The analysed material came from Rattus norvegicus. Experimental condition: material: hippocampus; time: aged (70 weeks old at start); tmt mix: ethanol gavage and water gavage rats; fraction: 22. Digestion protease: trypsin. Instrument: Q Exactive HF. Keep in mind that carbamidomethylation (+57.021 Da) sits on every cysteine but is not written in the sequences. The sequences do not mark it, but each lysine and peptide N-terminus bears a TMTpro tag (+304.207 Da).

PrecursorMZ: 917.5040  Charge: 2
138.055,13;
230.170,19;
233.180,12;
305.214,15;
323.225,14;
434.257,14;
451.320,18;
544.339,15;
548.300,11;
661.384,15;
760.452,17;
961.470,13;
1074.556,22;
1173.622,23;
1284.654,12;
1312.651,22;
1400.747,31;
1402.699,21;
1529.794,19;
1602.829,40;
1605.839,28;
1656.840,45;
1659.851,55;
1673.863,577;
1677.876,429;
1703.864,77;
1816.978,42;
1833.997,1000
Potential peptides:
1) ENIVIQCEAK + a sodium ion in place of a proton (+21.982 Da) (site open) (possible)
Precursor neutral mass: 1832.993 Da
Peak assignments:
305.214  cleaved tag
434.257  b1
451.320  y1
548.300  b2
661.384  b3
760.452  b4
961.470  y5
1074.556  y6
1173.622  y7
1284.654  a8
1312.651  b8
1400.747  y9
1833.997  p